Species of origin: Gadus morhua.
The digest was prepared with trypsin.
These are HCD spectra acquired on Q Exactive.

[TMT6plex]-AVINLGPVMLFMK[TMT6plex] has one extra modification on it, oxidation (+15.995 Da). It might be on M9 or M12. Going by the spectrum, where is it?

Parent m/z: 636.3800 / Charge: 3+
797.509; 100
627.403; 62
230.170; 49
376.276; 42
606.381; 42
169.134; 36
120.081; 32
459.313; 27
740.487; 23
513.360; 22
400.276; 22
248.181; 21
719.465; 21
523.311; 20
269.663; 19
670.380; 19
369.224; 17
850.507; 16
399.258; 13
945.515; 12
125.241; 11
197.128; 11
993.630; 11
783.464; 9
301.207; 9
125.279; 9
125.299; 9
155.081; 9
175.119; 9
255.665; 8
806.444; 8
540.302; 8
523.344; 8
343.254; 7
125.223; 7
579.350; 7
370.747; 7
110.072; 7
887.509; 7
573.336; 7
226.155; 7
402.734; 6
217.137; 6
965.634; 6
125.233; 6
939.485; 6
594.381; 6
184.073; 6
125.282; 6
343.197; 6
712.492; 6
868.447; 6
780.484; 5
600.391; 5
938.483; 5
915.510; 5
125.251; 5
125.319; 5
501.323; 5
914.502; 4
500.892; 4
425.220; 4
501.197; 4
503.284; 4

The residue carrying it is M12: [TMT6plex]-AVINLGPVMLFM[Oxidation]K[TMT6plex]. There is a fit between y2 at 523.311, y3 at 670.380 and y4 at 783.464 and M12, and none between y2 at 523.311, y3 at 670.380 and y4 at 783.464 and M9.

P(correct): 99%
Fragment matches: F immonium (120.08); internal-GP (155.08); internal-PV-CO (169.13); internal-PV (197.13); whole tag (230.17); b1 (301.21); y1 (376.28); b2 (400.28); y2-CH4SO (459.31); b3 (513.36); y2 (523.31); y3-CH4SO (606.38); b4 (627.40); y3 (670.38); a5 (712.49); y4-CH4SO (719.47); b5 (740.49); b6-NH3 (780.48); y4 (783.46); b6 (797.51); y5-CH4SO (850.51); y5 (914.50); y5 iso1 (915.51); a8 (965.63); b8 (993.63)